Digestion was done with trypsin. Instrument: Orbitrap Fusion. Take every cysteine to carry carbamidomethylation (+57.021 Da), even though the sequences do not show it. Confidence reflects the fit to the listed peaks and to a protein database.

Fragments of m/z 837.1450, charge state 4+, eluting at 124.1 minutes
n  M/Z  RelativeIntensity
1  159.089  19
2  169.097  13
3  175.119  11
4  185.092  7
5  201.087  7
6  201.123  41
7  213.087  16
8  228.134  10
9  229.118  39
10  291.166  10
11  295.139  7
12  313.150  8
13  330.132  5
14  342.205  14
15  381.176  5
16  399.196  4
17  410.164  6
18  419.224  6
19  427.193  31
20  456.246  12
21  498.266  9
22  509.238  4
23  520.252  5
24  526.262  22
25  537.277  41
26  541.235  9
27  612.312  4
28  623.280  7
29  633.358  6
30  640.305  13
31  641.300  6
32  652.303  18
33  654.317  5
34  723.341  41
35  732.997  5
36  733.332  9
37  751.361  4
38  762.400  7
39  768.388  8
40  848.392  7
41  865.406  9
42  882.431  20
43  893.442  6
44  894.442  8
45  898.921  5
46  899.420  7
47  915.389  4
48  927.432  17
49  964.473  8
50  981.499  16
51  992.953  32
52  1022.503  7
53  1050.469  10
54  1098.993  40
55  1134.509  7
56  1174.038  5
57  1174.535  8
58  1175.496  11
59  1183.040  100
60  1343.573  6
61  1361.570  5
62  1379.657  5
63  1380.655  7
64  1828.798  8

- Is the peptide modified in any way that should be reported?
  No, none to report.

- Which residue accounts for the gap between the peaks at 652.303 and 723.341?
  A difference of 71.038 is observed; it matches alanine (A), residue mass 71.037.

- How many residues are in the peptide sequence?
  The peptide is 30 residues long.

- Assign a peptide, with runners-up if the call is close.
  DLINPSQNVPAPDMGTGEREMAWIADQYAR (99%)

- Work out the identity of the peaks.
  159.089 (Imm-W), 169.097 (int PA), 175.119 (y1+), 185.092 (int PS), 201.123 (a2+), 213.087 (int PD), 228.134 (int IN), 229.118 (b2+), 295.139 (int PSQ-H2O), 313.150 (int PSQ), 342.205 (b3+), 381.176 (int PAPD), 427.193 (int NPSQ), 456.246 (b4+), 520.252 (y4-NH3+), 526.262 (int PSQNV), 537.277 (y4+), 652.303 (y5+), 723.341 (y6+), 732.997 (y19+++), 733.332 (y19+++ M+1), 751.361 (b7-NH3+), 768.388 (b7+), 848.392 (y14++), 865.406 (b8-NH3+), 882.431 (b8+), 898.921 (y15++), 899.420 (y15++ M+1), 927.432 (y16++), 964.473 (b9-NH3+), 981.499 (b9+), 992.953 (y17++), 1022.503 (y8+), 1050.469 (y18++), 1098.993 (y19++), 1134.509 (y20++), 1174.038 (y21-H2O++), 1174.535 (y21-NH3++), 1183.040 (y21++)

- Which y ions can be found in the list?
  y1, y4, y5, y6, y8, y14, y15, y16, y17, y18, y19, y20 and y21.

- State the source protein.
  Glutamate dehydrogenase (SPO1743, Q5LSM4, Ruegeria pomeroyi), residues 137 to 166.

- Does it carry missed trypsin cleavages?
  Missed sites: 1, after R19.